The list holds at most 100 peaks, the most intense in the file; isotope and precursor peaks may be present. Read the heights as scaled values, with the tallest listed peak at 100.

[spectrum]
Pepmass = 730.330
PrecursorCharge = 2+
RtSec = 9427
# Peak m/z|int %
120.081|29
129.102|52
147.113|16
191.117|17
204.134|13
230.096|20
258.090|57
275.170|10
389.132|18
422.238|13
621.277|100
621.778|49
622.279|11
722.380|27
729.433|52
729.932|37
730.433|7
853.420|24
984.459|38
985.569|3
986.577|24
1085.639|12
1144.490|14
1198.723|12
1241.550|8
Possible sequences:
- FAPC(cam)MMGSGVFAGK: 0.99
Modified residues: carbamidomethylation on C4
Chemical formula: C64H98N16O17S3
Bonds covered: 9 of 13
Protein: N-carbamoyl-beta-alanine amidohydrolase/allantoine amidohydrolase 2 (hyuC, Q88FQ3)
Residues: 142-155
Protein's organism: Pseudomonas putida
Neutral mass: 1458.645 Da
Peak labels:
mz,ion
120.081,F immonium
129.102,y1-18
147.113,y1
191.117,a2
204.134,y2
230.096,int. PC(cam)-28
258.090,int. PC(cam)
275.170,y3
389.132,int. PC(cam)M
422.238,y4
621.277,y12^2+
621.778,y12^2+ isotope
622.279,y12^2+ 2nd isotope
722.380,y8
853.420,y9
984.459,y10
1144.490,y11
1241.550,y12

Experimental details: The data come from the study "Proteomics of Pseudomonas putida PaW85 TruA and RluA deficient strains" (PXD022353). The specimen is from Pseudomonas putida KT2440. Sample details: strain: PaW85 (KT2440 isogenic); material: whole cells; genotype: rluA deletion; medium: M9 glucose + casamino acids; time: mid-log phase. Enzyme: trypsin. Data were collected on LTQ Orbitrap XL.